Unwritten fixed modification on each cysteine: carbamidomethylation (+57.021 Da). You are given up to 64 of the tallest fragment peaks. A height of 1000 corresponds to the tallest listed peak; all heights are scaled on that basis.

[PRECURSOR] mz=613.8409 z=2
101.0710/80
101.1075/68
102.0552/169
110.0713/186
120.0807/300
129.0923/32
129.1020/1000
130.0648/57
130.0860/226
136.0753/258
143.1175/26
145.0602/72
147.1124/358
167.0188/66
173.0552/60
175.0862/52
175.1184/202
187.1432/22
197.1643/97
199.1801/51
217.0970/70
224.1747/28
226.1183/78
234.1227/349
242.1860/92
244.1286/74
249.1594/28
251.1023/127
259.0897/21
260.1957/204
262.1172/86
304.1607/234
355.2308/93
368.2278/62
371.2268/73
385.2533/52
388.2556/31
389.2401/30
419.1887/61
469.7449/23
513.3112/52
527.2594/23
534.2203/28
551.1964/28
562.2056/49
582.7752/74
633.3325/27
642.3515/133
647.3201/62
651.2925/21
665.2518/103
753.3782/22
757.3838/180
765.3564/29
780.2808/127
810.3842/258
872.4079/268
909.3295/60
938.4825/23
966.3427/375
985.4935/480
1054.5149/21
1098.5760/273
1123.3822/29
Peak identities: 175.1184 = y1 +R | 385.2533 = y3 +PL | 513.3112 = y4 +Q | 642.3515 = y5 +E | 757.3838 = y6 +D | 872.4079 = y7 +D | 985.4935 = y8 +L | 1098.5760 = y9 +L | 242.1860 = b2 +KL | 368.2278 = y3-NH3 | 224.1747 = b2-H2O | 101.1075 = a1 | 101.0710 = immonium Q | 102.0552 = immonium E
Candidates:
- KLLDDEQPLR (prob. 99%)
Elemental formula: C53H91N15O18; Monoisotopic mass: 1225.6667 Da; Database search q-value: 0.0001; Taxon: Homo sapiens; Neutral mass: 1225.667 Da

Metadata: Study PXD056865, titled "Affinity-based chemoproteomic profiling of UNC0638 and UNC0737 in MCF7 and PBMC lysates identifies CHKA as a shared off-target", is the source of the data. The specimen is from Homo sapiens. Sample details: strain: peripheral blood mononuclear cells; material: whole cell lysate; extract: affinity pull-down on immobilised UNC0965 (biotinylated UNC0638). The digestion used trypsin. Spectra were acquired on Q Exactive. The software merged each recognised isotope cluster into one peak at charge 1.